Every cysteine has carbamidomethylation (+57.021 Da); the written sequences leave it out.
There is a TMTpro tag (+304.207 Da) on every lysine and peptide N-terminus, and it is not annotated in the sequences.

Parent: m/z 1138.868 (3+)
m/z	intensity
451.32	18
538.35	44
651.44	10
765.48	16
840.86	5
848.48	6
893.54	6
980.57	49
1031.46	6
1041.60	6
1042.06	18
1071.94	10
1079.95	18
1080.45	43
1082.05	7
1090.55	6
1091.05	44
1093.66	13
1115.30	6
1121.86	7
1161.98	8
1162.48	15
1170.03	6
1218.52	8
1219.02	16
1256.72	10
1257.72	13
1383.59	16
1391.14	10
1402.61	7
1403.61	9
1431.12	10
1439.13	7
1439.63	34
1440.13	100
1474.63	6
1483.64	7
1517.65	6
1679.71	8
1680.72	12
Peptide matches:
  SQNTLT(+79.97)DEENYDSNYYISQNISK (confidence 75%)
  SQNTLTDEENY(+79.97)DSNYYISQNISK (confidence 10%)
Source protein: Uncharacterized protein (PF3D7_0508900, Q8I414)
Measured neutral mass: 3413.582 Da
Assigned peaks, taking the likeliest candidate: 1440.13 = y_21-NH3++ M+1; 980.57 = y_6+; 538.35 = y_2+; 1439.63 = y_21-NH3++; 451.32 = y_1+; 765.48 = y_4+; 1093.66 = y_7+; 1257.72 = y_8+ M+1; 1680.72 = b_11+ M+1; 1391.14 = y_20++; 651.44 = y_3+; 1256.72 = y_8+; 1403.61 = b_9+ M+1; 1679.71 = b_11+; 1402.61 = b_9+; 848.48 = b_5+; 893.54 = y_5+

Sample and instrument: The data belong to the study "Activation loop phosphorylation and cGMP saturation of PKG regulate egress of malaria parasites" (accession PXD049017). Sample: Plasmodium falciparum 3D7. The sample: strain: 3D7; material: schizonts; treatment: compound 2 for 2 h then washout for 15 min; extract: phosphopeptides (SMOAC TiO2 and Fe-NTA), high pH reversed-phase fraction; tmt mix: PKG-GFP control, pkg T695A and pkg T695E lines (rapamycin treated), 3 biological x 2 technical replicates; fraction: 4. The digest was prepared with trypsin. Spectra from Orbitrap Eclipse, fragmentation method CID.